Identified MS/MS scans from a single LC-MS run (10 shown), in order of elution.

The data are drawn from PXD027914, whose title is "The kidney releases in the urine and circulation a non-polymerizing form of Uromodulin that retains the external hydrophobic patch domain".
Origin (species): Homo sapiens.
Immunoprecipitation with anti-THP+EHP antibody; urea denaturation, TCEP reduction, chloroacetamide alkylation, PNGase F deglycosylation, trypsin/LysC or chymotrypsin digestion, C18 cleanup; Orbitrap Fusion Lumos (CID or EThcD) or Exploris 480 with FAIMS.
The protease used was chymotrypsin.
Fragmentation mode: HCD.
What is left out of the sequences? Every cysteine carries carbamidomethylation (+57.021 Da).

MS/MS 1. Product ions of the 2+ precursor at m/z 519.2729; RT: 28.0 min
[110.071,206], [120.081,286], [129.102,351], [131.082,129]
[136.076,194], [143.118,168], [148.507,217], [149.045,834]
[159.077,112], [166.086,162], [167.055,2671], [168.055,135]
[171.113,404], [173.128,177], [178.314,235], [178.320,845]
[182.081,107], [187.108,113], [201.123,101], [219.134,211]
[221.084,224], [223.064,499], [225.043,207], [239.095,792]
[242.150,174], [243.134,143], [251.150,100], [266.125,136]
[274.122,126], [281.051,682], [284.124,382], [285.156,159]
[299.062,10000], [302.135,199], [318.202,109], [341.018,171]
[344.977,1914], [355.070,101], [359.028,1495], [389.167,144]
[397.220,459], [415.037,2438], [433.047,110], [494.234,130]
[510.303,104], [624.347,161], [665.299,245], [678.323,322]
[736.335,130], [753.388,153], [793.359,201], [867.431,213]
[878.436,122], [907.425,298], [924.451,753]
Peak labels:
397.220,y3
510.303,y4
624.347,y5
753.388,y6
867.431,y7
924.451,y8
171.113,b2
285.156,b3
242.150,y2-H2O
243.134,y2-NH3
907.425,y8-NH3
143.118,a2
110.071,imm. H
Peptide: LGNENLHQL
Conf.: 0.90
Alternative assignments: -
Calculated monoisotopic mass: 1036.5302 Da | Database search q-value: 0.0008 | Protein match: Ficolin-3 (FCN3, O75636) | Protein's organism: Homo sapiens | Observed mass: 1036.531 Da

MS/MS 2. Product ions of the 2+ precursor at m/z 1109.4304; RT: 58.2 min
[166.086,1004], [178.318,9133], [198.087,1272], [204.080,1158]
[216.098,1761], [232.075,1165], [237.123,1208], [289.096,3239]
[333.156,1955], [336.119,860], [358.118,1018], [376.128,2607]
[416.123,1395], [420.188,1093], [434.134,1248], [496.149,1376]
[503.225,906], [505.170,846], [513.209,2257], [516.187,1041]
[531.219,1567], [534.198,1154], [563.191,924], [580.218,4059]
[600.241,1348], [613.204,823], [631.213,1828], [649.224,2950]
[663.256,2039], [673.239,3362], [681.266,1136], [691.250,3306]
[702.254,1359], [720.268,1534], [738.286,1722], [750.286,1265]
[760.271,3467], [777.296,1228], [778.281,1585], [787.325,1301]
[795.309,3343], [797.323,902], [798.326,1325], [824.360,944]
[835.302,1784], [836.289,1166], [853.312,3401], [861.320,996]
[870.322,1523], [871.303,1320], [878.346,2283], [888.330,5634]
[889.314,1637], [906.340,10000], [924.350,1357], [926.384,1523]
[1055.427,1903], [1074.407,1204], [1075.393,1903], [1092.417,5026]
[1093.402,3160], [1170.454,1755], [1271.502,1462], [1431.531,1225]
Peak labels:
166.086,y1
237.123,y2
787.325,y8
232.075,b2
289.096,b3
798.326,b7
926.384,b8
1055.427,b9
1170.454,b10
1271.502,b11
1431.531,b12
204.080,a2
Peptide: CAGMSKYQEDTCYGDAGSAF
Conf.: 0.85
Alternative assignments: -
Calculated monoisotopic mass: 2216.8449 Da | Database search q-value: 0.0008 | Protein match: Haptoglobin (HP, P00738) | Protein's organism: Homo sapiens | Observed mass: 2216.846 Da

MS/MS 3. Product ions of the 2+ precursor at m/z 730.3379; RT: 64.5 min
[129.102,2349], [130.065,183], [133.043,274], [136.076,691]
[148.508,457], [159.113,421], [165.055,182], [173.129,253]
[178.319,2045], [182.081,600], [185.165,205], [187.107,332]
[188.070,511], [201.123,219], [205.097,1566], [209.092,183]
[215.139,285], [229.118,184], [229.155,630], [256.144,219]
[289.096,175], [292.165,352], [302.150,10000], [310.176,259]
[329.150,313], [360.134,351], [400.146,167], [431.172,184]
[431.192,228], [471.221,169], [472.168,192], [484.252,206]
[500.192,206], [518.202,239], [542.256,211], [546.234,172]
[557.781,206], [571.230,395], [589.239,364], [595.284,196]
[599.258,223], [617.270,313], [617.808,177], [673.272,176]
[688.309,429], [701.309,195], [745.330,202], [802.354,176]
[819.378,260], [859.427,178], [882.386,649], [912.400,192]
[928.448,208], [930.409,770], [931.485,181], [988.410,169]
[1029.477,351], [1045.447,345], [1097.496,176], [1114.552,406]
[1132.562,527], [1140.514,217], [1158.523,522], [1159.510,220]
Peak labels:
205.097,y1
302.150,y2
431.192,y3
187.107,b2
546.234,b5
617.270,b6
688.309,b7
745.330,b8
802.354,b9
930.409,b10
1029.477,b11
1158.523,b12
599.258,b6-H2O
912.400,b10-H2O
1140.514,b12-H2O
159.113,a2
201.123,internal-VE-CO
229.118,internal-VE
289.096,internal-CQ
360.134,internal-ACQ
431.172,internal-ACQA
133.043,imm. C(cam)
Peptide: VSACQAAGGQVEPW
Conf.: 0.99
Alternative assignments: -
Calculated monoisotopic mass: 1458.6562 Da | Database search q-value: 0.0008 | Protein match: IgGFc-binding protein (FCGBP, Q9Y6R7) | Protein's organism: Homo sapiens | Observed mass: 1458.661 Da

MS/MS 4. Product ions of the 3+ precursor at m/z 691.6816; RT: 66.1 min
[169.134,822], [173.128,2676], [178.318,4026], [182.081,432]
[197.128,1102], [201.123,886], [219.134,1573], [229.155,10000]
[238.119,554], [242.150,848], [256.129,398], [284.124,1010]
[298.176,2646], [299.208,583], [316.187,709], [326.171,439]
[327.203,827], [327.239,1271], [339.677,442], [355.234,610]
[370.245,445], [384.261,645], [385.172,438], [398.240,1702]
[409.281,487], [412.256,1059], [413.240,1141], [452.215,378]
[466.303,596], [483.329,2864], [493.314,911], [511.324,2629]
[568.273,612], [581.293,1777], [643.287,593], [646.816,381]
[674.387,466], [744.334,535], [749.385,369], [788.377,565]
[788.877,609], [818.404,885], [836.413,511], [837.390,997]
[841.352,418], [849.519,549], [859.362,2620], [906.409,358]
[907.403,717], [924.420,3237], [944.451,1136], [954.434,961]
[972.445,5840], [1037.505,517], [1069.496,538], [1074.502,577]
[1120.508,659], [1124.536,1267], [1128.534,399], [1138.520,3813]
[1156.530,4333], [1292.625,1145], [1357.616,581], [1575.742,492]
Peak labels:
219.134,y2
837.390,y7
924.420,y8
1037.505,y9
1124.536,y10
1292.625,y12
646.816,y12^2
1575.742,y15
788.377,y15^2
201.123,b2
298.176,b3
906.409,y8-H2O
173.128,a2
238.119,internal-TPG-H2O
256.129,internal-TPG
284.124,internal-PGE
385.172,internal-TPGE
452.215,internal-PGEPA
581.293,internal-PVTPGE
788.877,y15^2 isotope
Peptide: SLPVTPGEPASISCRSSQSL
Conf.: 0.90
Alternative assignments: -
Calculated monoisotopic mass: 2072.0208 Da | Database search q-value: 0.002 | Observed mass: 2072.023 Da

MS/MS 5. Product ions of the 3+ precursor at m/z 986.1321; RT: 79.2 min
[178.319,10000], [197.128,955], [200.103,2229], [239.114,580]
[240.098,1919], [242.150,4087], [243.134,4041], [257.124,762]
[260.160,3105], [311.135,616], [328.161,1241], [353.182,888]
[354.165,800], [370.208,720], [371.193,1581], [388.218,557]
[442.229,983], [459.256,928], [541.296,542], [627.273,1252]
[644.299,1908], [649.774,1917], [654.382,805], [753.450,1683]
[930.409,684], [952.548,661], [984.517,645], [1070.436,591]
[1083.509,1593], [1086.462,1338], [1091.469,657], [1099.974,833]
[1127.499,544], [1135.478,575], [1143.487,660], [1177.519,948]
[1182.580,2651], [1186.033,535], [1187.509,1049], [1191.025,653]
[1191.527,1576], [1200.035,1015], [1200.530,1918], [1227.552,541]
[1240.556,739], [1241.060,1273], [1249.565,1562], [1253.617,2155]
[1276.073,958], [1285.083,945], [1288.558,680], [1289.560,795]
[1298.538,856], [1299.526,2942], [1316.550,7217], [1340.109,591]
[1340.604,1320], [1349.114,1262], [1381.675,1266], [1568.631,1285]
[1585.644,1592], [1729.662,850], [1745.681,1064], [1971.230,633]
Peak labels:
260.160,y2
388.218,y3
459.256,y4
644.299,b5
1086.462,b10
1187.509,b11
1316.550,b12
1585.644,b15
1745.681,b16
1099.974,b20^2
1143.487,b21^2
1200.035,b22^2
1249.565,b23^2
1285.083,b24^2
1349.114,b25^2
242.150,y2-H2O
243.134,y2-NH3
370.208,y3-H2O
371.193,y3-NH3
442.229,y4-NH3
541.296,y5-NH3
654.382,y6-NH3
240.098,b2-H2O
627.273,b5-NH3
1298.538,b12-H2O
1299.526,b12-NH3
649.774,b12-H2O^2
1568.631,b15-NH3
1091.469,b20-NH3^2
1191.025,b22-H2O^2
1191.527,b22-NH3^2
1240.556,b23-H2O^2
1241.060,b23-NH3^2
1276.073,b24-H2O^2
1340.109,b25-H2O^2
1340.604,b25-NH3^2
1288.558,a12
200.103,internal-AQ
257.124,internal-QQ
328.161,internal-AQQ
1200.530,b22^2 isotope
1289.560,a12 isotope
Peptide: QEETRPGCGATEPGDCPKLDSLVAQQL
Conf.: 0.90
Alternative assignments: -
Calculated monoisotopic mass: 2955.3702 Da | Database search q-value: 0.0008 | Protein match: IgGFc-binding protein (FCGBP, Q9Y6R7) | Protein's organism: Homo sapiens | Observed mass: 2955.374 Da

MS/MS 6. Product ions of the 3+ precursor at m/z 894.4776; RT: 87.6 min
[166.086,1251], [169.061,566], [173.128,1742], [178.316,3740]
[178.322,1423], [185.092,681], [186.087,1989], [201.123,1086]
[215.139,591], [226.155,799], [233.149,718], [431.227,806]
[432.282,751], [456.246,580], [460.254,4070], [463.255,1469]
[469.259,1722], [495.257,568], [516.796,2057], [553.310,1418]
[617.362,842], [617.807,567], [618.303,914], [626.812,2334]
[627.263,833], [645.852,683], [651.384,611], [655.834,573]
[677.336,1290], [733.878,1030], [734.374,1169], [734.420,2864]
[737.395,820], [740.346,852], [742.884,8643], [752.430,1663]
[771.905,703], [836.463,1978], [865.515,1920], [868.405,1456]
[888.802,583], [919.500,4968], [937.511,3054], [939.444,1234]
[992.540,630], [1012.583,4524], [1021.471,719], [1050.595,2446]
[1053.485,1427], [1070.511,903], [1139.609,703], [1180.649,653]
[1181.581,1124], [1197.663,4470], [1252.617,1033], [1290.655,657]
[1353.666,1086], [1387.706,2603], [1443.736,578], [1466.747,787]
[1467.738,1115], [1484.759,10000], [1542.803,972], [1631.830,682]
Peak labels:
233.149,y2
432.282,y4
617.362,y6
1290.655,y12
1387.706,y13
1484.759,y14
742.884,y14^2
1631.830,y15
186.087,b2
553.310,b6
737.395,b8
836.463,b9
937.511,b10
469.259,b10^2
1050.595,b11
1197.663,b12
215.139,y2-H2O
1466.747,y14-H2O
1467.738,y14-NH3
733.878,y14-H2O^2
734.374,y14-NH3^2
169.061,b2-NH3
919.500,b10-H2O
460.254,b10-H2O^2
516.796,b11-H2O^2
888.802,p-NH3^3
173.128,internal-VT-CO
185.092,internal-PS
201.123,internal-VT
226.155,internal-PK
627.263,internal-PPSSEE
Peptide: GQPKAAPSVTLFPPSSEELQANKATL
Conf.: 0.90
Alternative assignments: -
Calculated monoisotopic mass: 2680.4072 Da | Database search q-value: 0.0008 | Observed mass: 2680.411 Da

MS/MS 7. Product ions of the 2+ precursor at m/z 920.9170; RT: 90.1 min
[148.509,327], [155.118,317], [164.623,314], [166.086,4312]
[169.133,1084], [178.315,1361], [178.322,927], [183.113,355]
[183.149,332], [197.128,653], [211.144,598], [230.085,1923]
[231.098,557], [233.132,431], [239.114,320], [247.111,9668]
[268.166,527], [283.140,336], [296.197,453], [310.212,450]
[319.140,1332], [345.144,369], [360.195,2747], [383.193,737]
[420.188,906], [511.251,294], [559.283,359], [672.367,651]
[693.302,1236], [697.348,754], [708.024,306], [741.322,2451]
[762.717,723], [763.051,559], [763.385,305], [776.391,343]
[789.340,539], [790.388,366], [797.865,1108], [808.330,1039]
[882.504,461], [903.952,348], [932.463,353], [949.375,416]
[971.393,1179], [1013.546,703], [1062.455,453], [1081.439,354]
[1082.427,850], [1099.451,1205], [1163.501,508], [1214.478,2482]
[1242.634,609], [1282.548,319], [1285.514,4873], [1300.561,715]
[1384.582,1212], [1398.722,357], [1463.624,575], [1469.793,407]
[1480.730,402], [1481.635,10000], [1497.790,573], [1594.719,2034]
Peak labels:
319.140,y2
420.188,y3
693.302,y5
808.330,y6
971.393,y7
1099.451,y8
1214.478,y9
1285.514,y10
1384.582,y11
1481.635,y12
741.322,y12^2
1594.719,y13
797.865,y13^2
247.111,b2
360.195,b3
1081.439,y8-H2O
1082.427,y8-NH3
1463.624,y12-H2O
183.113,b2-CH4SO
296.197,b3-CH4SO
169.133,internal-PV-CO
183.149,internal-LP-CO
197.128,internal-PV
211.144,internal-LP
239.114,internal-TH
268.166,internal-PVA
310.212,internal-LPV
383.193,internal-PVAD
511.251,internal-PVADQ
Peptide: VM(+15.99)LPVADQYDCITHY
Conf.: 0.99
Alternative assignments: -
Calculated monoisotopic mass: 1839.8172 Da | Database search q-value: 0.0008 | Protein match: Haptoglobin-related protein (HPR, P00739) | Protein's organism: Homo sapiens | Observed mass: 1839.819 Da

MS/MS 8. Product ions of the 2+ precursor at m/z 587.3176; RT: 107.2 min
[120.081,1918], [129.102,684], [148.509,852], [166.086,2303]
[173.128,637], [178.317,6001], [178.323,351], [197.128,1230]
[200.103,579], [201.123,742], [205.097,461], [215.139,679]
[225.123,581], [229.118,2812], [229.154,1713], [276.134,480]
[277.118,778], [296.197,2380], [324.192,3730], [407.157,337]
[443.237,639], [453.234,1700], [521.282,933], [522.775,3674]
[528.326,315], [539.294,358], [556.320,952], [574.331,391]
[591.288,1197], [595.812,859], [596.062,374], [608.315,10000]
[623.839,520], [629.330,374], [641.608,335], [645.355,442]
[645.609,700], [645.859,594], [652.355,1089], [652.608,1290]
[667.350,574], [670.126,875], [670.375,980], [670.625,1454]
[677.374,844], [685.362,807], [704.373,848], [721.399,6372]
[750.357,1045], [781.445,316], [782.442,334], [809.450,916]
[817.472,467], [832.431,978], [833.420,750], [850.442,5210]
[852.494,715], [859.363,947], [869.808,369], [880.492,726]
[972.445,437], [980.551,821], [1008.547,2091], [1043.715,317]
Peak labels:
166.086,y1
521.282,y4
608.315,y5
721.399,y6
850.442,y7
225.123,b2
324.192,b3
453.234,b4
809.450,b7
880.492,b8
1008.547,b9
276.134,y2-H2O
277.118,y2-NH3
591.288,y5-NH3
704.373,y6-NH3
832.431,y7-H2O
833.420,y7-NH3
197.128,a2
296.197,a3
852.494,a8
980.551,a9
173.128,internal-IS-CO
200.103,internal-AQ
201.123,internal-IS
229.118,internal-VE
443.237,internal-SRAQ
120.081,imm. F
Peptide: (-17.03)-QLVEISRAQF
Conf.: 0.99
Alternative assignments: -
Calculated monoisotopic mass: 1172.6190 Da | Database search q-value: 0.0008 | Protein match: Alpha-2-HS-glycoprotein (AHSG, P12763) | Protein's organism: Bos taurus | Observed mass: 1172.621 Da

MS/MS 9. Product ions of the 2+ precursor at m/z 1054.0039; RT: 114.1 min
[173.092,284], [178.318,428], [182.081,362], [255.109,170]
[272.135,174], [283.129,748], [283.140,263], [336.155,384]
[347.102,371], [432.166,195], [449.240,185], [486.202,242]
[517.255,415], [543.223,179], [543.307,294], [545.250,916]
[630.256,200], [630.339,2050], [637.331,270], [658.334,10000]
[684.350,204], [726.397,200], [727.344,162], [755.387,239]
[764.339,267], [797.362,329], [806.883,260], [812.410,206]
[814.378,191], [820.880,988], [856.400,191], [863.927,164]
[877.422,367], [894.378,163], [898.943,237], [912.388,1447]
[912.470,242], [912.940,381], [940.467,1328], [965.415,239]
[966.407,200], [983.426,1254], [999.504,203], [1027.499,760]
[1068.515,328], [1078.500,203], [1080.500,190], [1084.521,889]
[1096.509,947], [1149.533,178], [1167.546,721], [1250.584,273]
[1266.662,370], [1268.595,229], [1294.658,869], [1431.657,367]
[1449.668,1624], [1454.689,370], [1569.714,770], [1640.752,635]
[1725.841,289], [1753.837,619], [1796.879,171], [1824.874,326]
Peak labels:
182.081,y1
283.129,y2
1080.500,y10
1167.546,y11
1449.668,y14
272.135,b2
432.166,b3
545.250,b4
658.334,b5
755.387,b6
812.410,b7
940.467,b8
1027.499,b9
1084.521,b10
1294.658,b12
1454.689,b13
1569.714,b14
1640.752,b15
820.880,b15^2
1753.837,b16
877.422,b16^2
1824.874,b17
912.940,b17^2
336.155,y3-H2O
449.240,y4-H2O
1149.533,y11-H2O
1431.657,y14-H2O
255.109,b2-NH3
517.255,a4
630.339,a5
912.470,a8
999.504,a9
1266.662,a12
1725.841,a16
1796.879,a17
173.092,internal-AT
283.140,internal-PGQ
347.102,internal-CDA
486.202,internal-PLCD
543.307,internal-RCLL
Peptide: DRCLLPGQSGPLCDALATY
Conf.: 0.99
Alternative assignments: -
Calculated monoisotopic mass: 2105.9874 Da | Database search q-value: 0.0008 | Protein match: IgGFc-binding protein (FCGBP, Q9Y6R7) | Protein's organism: Homo sapiens | Observed mass: 2105.993 Da

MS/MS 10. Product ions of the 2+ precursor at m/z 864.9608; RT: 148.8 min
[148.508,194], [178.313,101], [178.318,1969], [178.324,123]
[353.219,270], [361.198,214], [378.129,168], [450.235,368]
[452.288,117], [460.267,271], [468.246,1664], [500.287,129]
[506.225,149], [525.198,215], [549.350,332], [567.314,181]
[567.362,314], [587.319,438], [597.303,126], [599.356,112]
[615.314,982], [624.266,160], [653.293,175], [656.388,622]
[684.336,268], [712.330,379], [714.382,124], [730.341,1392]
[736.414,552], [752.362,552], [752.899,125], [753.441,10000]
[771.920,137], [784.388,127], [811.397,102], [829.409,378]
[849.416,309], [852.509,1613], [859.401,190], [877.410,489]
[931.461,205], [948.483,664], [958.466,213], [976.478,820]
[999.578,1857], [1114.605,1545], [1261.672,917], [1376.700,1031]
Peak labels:
361.198,y2
460.267,y3
656.388,y5
753.441,y6
852.509,y7
999.578,y8
1114.605,y9
1261.672,y10
1376.700,y11
752.899,y12^2
353.219,b3
468.246,b4
615.314,b5
730.341,b6
877.410,b7
976.478,b8
736.414,y6-NH3
450.235,b4-H2O
597.303,b5-H2O
712.330,b6-H2O
859.401,b7-H2O
958.466,b8-H2O
587.319,a5
849.416,a7
948.483,a8
378.129,internal-DFD
506.225,internal-KDFD
525.198,internal-DFDF
549.350,internal-PPVVR
Peptide: (-17.03)-QLKDFDFVPPVVRW
Conf.: 0.99
Alternative assignments: -
Calculated monoisotopic mass: 1727.9035 Da | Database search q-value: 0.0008 | Protein match: Complement C3 (C3, P01024) | Protein's organism: Homo sapiens | Observed mass: 1727.907 Da